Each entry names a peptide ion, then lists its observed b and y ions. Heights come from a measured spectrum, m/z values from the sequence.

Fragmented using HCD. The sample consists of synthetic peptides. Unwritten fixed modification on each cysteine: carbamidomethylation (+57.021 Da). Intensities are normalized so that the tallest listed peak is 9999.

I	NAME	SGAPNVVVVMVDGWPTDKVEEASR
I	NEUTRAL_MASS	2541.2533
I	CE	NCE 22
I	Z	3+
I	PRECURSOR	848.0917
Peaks
145.061   1385 = b2
175.119   210 = y1
216.098   3102 = b3
313.151   517 = b4
409.722   291 = y7 2+
427.194   589 = b5
526.262   3914 = b6
566.286   1278 = y10 2+
591.273   173 = y5
625.330   1957 = b7
687.836   962 = y12 2+
724.399   805 = b8
745.350   657 = y13 2+
794.884   1266 = y14 2+
818.437   245 = y7
823.467   271 = b9
860.404   2546 = y15 2+
909.938   4369 = y16 2+
954.508   908 = b10
959.472   6777 = y17 2+
1009.007   9999 = y18 2+
1053.576   676 = b11
1058.541   1869 = y19 2+
1115.562   1334 = y20 2+
1131.564   734 = y10
1164.089   5877 = y21 2+
1199.607   355 = y22 2+
1374.665   244 = y12
//

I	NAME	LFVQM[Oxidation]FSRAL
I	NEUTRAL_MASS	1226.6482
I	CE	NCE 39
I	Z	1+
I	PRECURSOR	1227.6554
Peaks
261.160   9999 = b2
359.240   1739 = y3
360.228   2334 = b3
446.272   1034 = y4
488.287   675 = b4
593.341   2023 = y5
//

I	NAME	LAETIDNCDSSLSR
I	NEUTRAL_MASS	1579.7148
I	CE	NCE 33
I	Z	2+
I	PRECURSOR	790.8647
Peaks
175.119   7231 = y1
185.128   4467 = b2
262.151   1429 = y2
314.171   1567 = b3
415.219   1620 = b4
462.267   1211 = y4
549.299   4116 = y5
664.326   2213 = y6
824.357   2356 = y7
938.400   4301 = y8
1053.427   9999 = y9
1166.511   3449 = y10
1267.558   2671 = y11
1396.601   1518 = y12
//

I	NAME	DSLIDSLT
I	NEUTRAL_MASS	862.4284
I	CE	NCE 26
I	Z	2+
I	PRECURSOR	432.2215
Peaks
120.066   2946 = y1
203.066   9999 = b2
233.150   418 = y2
316.150   7221 = b3
429.234   3408 = b4
435.209   1020 = y4
544.261   508 = b5
548.293   1457 = y5
631.293   754 = b6
661.377   535 = y6
744.377   351 = b7
//

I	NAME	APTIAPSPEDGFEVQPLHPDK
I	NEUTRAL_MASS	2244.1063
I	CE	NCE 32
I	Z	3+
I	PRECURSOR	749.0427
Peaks
147.113   4419 = y1
169.097   3896 = b2
262.140   1258 = y2
270.145   4550 = b3
359.193   8603 = y3
383.229   4167 = b4
454.266   3003 = b5
496.251   2546 = y4
638.351   1598 = b7
706.388   9999 = y6
804.389   5844 = y14 2+
834.447   1412 = y7
847.905   1234 = y15 2+
896.431   5976 = y16 2+
931.950   4060 = y17 2+
933.515   1815 = y8
1036.495   2729 = b11
1062.558   1988 = y9
1266.648   1537 = y11
//

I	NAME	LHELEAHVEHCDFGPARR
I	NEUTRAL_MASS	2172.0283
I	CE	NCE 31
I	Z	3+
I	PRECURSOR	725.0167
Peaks
175.119   1106 = y1
251.150   5331 = b2
352.204   2293 = y6 2+
380.193   2800 = b3
493.277   250 = b4
558.262   1075 = y9 2+
622.320   238 = b5
693.357   642 = b6
703.400   1483 = y6
740.847   1598 = y12 2+
776.365   1850 = y13 2+
840.887   1882 = y14 2+
897.429   3847 = y15 2+
961.950   9999 = y16 2+
//

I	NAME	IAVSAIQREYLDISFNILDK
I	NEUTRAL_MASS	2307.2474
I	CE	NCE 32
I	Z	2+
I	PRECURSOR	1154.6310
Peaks
147.113   4096 = y1
185.128   2290 = b2
262.140   6279 = y2
284.197   682 = b3
371.229   870 = b4
375.224   7865 = y3
442.266   1340 = b5
488.308   2500 = y4
555.350   834 = b6
566.311   992 = b10 2+
602.351   3222 = y5
680.367   5141 = b12 2+
683.409   536 = b7
736.909   1012 = b13 2+
749.419   1855 = y6
780.425   1310 = b14 2+
836.451   3574 = y7
839.510   991 = b8
910.981   934 = b16 2+
949.535   3596 = y8
967.523   2019 = b17 2+
968.552   2295 = b9
969.520   921 = y16 2+
1064.562   1293 = y9
1081.578   621 = b19 2+
1131.616   2937 = b10
1177.646   1254 = y10
1244.700   3396 = b11
1359.727   9999 = b12
1472.811   4751 = b13
1559.843   2223 = b14
1706.911   1714 = b15
1820.954   1456 = b16
1934.038   1617 = b17
//